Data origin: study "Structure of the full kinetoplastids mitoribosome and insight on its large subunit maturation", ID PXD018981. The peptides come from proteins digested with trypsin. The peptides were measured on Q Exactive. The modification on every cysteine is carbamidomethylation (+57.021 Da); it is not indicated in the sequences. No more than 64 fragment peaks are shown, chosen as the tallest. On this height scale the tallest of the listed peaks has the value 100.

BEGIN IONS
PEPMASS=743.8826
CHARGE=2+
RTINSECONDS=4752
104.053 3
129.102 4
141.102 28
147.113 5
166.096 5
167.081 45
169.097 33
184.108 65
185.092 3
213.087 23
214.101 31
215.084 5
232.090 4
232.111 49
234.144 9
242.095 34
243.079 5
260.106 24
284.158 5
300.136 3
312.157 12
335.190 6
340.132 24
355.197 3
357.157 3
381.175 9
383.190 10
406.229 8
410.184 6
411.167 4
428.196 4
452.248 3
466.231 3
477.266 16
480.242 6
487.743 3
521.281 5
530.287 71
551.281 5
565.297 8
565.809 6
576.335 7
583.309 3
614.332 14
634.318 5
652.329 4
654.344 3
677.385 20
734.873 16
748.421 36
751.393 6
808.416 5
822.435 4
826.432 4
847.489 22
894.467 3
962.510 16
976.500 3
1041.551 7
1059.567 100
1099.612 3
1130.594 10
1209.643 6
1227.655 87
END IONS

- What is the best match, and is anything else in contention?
  QMPAPDVATVAATSK [0.99]

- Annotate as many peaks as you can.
  104.053: immonium M
129.102: y1-H2O
141.102: int PA-CO
147.113: y1
169.097: int PA
185.092: int PD-CO
213.087: int PD
232.111: a2
234.144: y2
242.095: b2-H2O
243.079: b2-NH3
260.106: b2
300.136: int MPA
312.157: int PDV
335.190: y3
340.132: b3-NH3
357.157: b3
381.175: int PAPD
383.190: int APDV
406.229: y4
410.184: b4-H2O
411.167: b4-NH3
428.196: b4
477.266: y5
480.242: int PAPDV
521.281: y11-H2O²⁺
530.287: y11²⁺
551.281: int PAPDVA
565.809: y12²⁺
576.335: y6
583.309: int PDVATV
614.332: y13²⁺
677.385: y7
734.873: parent-H2O²⁺
748.421: y8
847.489: y9
962.510: y10
1041.551: y11-H2O
1059.567: y11
1130.594: y12
1209.643: y13-H2O
1227.655: y13